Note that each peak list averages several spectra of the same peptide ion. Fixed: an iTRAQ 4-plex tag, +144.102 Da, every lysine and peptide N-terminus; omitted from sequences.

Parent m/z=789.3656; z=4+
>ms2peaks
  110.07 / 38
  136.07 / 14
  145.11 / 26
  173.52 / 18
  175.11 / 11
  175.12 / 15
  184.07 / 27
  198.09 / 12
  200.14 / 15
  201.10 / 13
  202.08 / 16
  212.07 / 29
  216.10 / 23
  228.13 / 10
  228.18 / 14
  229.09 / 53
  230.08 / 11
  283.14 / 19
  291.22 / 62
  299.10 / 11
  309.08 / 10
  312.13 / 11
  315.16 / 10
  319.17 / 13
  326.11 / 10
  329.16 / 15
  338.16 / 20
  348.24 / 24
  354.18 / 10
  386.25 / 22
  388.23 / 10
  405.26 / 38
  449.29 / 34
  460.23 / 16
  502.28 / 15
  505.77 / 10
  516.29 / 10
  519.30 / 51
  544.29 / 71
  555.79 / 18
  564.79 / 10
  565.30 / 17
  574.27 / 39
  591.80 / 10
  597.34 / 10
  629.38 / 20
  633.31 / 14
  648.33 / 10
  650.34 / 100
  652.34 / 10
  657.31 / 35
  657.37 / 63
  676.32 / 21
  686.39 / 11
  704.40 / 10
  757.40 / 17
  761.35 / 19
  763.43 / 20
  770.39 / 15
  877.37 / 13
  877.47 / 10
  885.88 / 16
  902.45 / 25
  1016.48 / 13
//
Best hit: SNNNTINNTSNNNNTNNSSNNIMNNK
Estimated probability: 0.90
Other contenders: none found
Elemental formula: C115[13C]6H200N44[15N]2O51S
Calculated monoisotopic mass: 3153.4333 Da
Order not shown by the fragments: S1-N3, T5-N7, T9-N20
Interpreted peaks:
| m/z | ion |
|---|---|
| 650.34 | y4 |
| 291.22 | y1 |
| 519.30 | y3 |
| 574.27 | b4 |
| 405.26 | y2 |
| 657.31 | b5-18 |
| 145.11 | intact tag |
| 902.45 | b7 |
| 763.43 | y5 |
| 460.23 | b3 |
| 770.39 | b6-18 |
| 502.28 | y3-17 |
| 329.16 | b2-17 |
| 633.31 | y4-17 |
| 1016.48 | b8 |
| 388.23 | y2-17 |
| 877.47 | y6 |

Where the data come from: Sample: Plasmodium falciparum. The data were collected using HCD fragmentation.